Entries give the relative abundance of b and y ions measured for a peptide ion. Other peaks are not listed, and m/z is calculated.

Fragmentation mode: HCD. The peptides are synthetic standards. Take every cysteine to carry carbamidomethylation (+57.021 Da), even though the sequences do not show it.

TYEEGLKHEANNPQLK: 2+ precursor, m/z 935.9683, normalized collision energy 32
1050.533 100.00 <y9>
485.308 91.89 <y4>
1386.628 54.05 <b12>
265.118 48.66 <b2>
806.374 43.24 <b14^2>
693.818 40.55 <b12^2>
913.474 40.55 <y8>
260.197 35.13 <y2>
784.431 35.13 <y7>
1178.628 35.13 <y10>
674.870 32.42 <y12^2>
1087.505 27.03 <b9>
394.161 24.33 <b3>
742.344 24.33 <b13^2>
803.913 21.62 <y14^2>
862.916 21.62 <b15^2>
713.394 16.21 <y6>
739.392 16.21 <y13^2>
1272.585 16.21 <b11>
1348.733 16.21 <y12>
580.225 13.51 <b5>
693.309 13.51 <b6>
1158.543 13.51 <b10>
147.113 10.81 <y1>
599.351 10.81 <y5>
885.444 10.81 <y15^2>
388.255 8.11 <y3>
523.203 8.11 <b4>
525.770 8.11 <y9^2>
589.817 8.11 <y10^2>
636.796 8.11 <b11^2>
646.359 8.11 <y11^2>
1477.776 8.11 <y13>
1291.712 5.40 <y11>
1606.818 5.40 <y14>

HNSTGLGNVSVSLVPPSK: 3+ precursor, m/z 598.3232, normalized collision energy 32
428.250 100.00 <y4>
781.359 29.00 <b8>
727.435 22.00 <y7>
610.294 15.00 <b6>
913.535 13.00 <y9>
440.717 12.00 <b9^2>
527.319 12.00 <y5>
667.316 11.00 <b7>
331.198 8.00 <y3>
497.210 8.00 <b5>
880.427 8.00 <b9>
826.503 7.00 <y8>
484.233 6.00 <b10^2>
640.403 5.00 <y6>
252.109 4.00 <b2>
391.183 4.00 <b8^2>
967.459 3.00 <b10>
234.145 2.00 <y2>
334.162 2.00 <b7^2>
440.189 2.00 <b4>
577.283 2.00 <b12^2>
305.651 1.00 <b6^2>
1153.560 1.00 <b12>

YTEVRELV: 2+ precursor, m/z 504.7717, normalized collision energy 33
744.425 100.00 <y6>
845.473 79.00 <y7>
615.382 47.00 <y5>
118.086 30.00 <y1>
265.118 15.00 <b2>
516.314 15.00 <y4>
778.373 13.00 <b6>
649.330 5.00 <b5>
231.170 4.00 <y2>
389.690 4.00 <b6^2>
891.457 4.00 <b7>

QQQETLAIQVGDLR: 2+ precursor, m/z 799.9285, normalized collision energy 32
288.203 100.00 <y2>
871.500 89.01 <y8>
800.462 62.01 <y7>
1085.631 58.98 <y10>
687.378 56.98 <y6>
984.584 50.00 <y9>
1342.733 42.99 <y12>
1214.674 41.99 <y11>
257.124 23.00 <b2>
559.320 21.00 <y5>
460.251 18.01 <y4>
175.119 16.00 <y1>
385.183 2.00 <b3>
403.230 2.00 <y3>
514.226 2.00 <b4>

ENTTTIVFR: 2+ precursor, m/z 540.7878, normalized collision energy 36
635.388 100.00 <y5>
421.256 66.99 <y3>
534.340 64.01 <y4>
736.435 60.99 <y6>
837.483 39.99 <y7>
322.187 34.01 <y2>
175.119 29.00 <y1>
244.093 14.00 <b2>
345.140 3.00 <b3>
951.526 3.00 <y8>

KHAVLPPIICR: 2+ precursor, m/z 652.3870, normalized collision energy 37
755.423 100.00 <y6>
1038.613 66.02 <y9>
967.576 38.99 <y8>
868.507 29.00 <y7>
175.119 17.00 <y1>
266.161 14.00 <b2>
658.370 9.00 <y5>
549.351 7.00 <b5>
337.198 6.00 <b3>
436.267 5.00 <b4>
448.234 4.00 <y3>
1175.672 4.00 <y10>
335.150 2.00 <y2>
588.340 2.00 <y10^2>

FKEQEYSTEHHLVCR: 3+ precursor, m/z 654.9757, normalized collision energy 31
844.378 100.00 <y13^2>
684.361 47.95 <y5>
547.302 41.85 <y4>
276.171 39.79 <b2>
651.306 37.74 <y10^2>
342.684 28.56 <y5^2>
779.857 28.56 <y12^2>
715.828 27.54 <y11^2>
434.218 24.49 <y3>
405.213 22.45 <b3>
411.214 22.45 <y6^2>
821.420 19.38 <y6>
569.775 15.31 <y9^2>
335.150 12.24 <y2>
1138.542 12.24 <y9>
175.119 10.21 <y1>
908.426 7.14 <y14^2>
950.463 7.14 <y7>
1051.510 7.14 <y8>
526.259 6.12 <y8^2>
1142.500 6.12 <b9>
1301.606 6.12 <y10>
1279.559 5.10 <b10>
640.283 4.08 <b10^2>
708.813 4.08 <b11^2>
1430.648 4.08 <y11>
533.272 3.06 <b4>
662.314 3.06 <b5>
765.355 3.06 <b12^2>
475.735 2.04 <y7^2>
825.378 1.02 <b6>
1013.457 1.02 <b8>

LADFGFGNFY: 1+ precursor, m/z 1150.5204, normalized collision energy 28
504.245 100.00 <b5>
969.446 91.99 <b9>
651.314 87.01 <b6>
300.155 77.98 <b3>
822.378 73.00 <b8>
708.335 52.00 <b7>
647.282 50.98 <y5>
704.304 48.00 <y6>
329.150 47.00 <y2>
851.372 34.01 <y7>
447.224 33.01 <b4>
443.193 17.00 <y3>
500.214 16.00 <y4>
185.128 10.00 <b2>
966.399 7.00 <y8>
182.081 3.00 <y1>
1037.436 2.00 <y9>

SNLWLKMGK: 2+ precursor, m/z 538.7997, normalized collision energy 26
202.082 100.00 <b2>
762.433 99.02 <y6>
576.354 58.98 <y5>
875.517 48.00 <y7>
315.166 45.00 <b3>
438.262 32.01 <y7^2>
463.270 25.00 <y4>
335.175 24.00 <y3>
204.134 18.99 <y2>
501.246 16.00 <b4>
147.113 13.00 <y1>
495.284 13.00 <y8^2>
614.330 10.00 <b5>
873.465 9.00 <b7>
930.487 6.00 <b8>
381.720 4.00 <y6^2>

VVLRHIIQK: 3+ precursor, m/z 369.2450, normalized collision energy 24
454.295 100.00 <y7^2>
503.830 77.00 <y8^2>
605.388 9.00 <b5>
199.144 8.00 <b2>
388.255 8.00 <y3>
147.113 6.00 <y1>
275.171 6.00 <y2>
303.198 5.00 <b5^2>
359.740 4.00 <b6^2>
501.340 4.00 <y4>
397.753 3.00 <y6^2>
480.311 3.00 <b8^2>
251.173 2.00 <y4^2>
416.282 2.00 <b7^2>
468.329 2.00 <b4>
718.472 2.00 <b6>
831.556 2.00 <b7>
319.703 1.00 <y5^2>
638.398 1.00 <y5>

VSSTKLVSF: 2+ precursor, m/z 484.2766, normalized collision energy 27
166.086 100.00 <y1>
868.477 89.99 <y8>
253.118 81.98 <y2>
781.445 74.02 <y7>
616.366 54.98 <b6>
187.108 54.00 <b2>
715.435 52.98 <b7>
802.467 34.01 <b8>
694.413 15.00 <y6>
593.366 14.00 <y5>
503.282 5.00 <b5>
375.187 3.00 <b4>
465.271 2.00 <y4>
352.187 1.00 <y3>

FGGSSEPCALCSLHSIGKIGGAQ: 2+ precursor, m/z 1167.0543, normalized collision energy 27
884.945 100.00 <y17^2>
1768.883 42.99 <y17>
630.357 39.99 <y7>
1001.480 37.99 <b19^2>
1094.020 37.01 <b22^2>
830.473 27.00 <y9>
967.532 25.00 <y10>
1327.679 22.00 <y13>
1503.635 18.99 <b14>
992.983 18.01 <y19^2>
1440.763 16.00 <y14>
1065.009 15.00 <y21^2>
565.225 13.00 <b6>
1029.990 13.00 <b20^2>
1703.752 13.00 <b16>
1006.430 12.00 <b10>
445.241 11.00 <y5>
743.441 11.00 <y8>
944.938 11.00 <b18^2>
949.467 11.00 <y18^2>
573.336 10.00 <y6>
1511.800 10.00 <y15>
1036.499 9.00 <y20^2>
1093.520 8.00 <y22^2>
1590.667 8.00 <b15>
147.076 7.00 <y1>
332.156 7.00 <y4>
893.346 7.00 <b9>
1366.577 7.00 <b13>
1058.501 6.00 <b21^2>
822.309 5.00 <b8>
1888.868 5.00 <b18>
1671.831 4.00 <y16>
218.114 3.00 <y2>
262.119 3.00 <b3>
349.151 3.00 <b4>